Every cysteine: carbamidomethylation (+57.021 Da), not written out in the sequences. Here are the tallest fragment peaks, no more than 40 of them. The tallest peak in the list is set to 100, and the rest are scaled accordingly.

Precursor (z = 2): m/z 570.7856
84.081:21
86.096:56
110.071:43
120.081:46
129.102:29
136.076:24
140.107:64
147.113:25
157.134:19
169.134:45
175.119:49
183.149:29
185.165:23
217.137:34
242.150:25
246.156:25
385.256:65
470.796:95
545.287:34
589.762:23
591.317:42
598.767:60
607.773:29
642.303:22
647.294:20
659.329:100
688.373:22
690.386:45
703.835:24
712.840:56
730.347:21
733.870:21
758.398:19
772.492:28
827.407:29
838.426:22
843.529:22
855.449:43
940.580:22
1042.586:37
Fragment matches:
120.081 imm. F
690.386 y(5)
591.317 y(4)
129.102 y(1)-H2O
147.113 y(1)
84.081 imm. K-NH3
Peptide: ESSFVEK[Propionyl]MK
Match probability: 40%
Competing matches: none

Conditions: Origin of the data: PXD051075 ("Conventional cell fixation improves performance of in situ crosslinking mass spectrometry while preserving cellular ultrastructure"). The study's record names Escherichia coli and Homo sapiens. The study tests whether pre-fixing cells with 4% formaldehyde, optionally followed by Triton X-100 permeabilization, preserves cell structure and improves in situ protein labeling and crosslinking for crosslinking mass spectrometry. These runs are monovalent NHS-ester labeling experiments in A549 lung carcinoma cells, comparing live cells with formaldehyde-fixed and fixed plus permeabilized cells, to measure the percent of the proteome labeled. Experimental condition: strain: A549; material: cells; treatment: 4% formaldehyde fixation; dose: 1 mM labeling reagent; time: 30 min labeling; medium: Ham's F-12K with 10% FBS. The protein sample was treated with trypsin for digestion. The measurements used Orbitrap Eclipse as the mass spectrometer and HCD for fragmentation.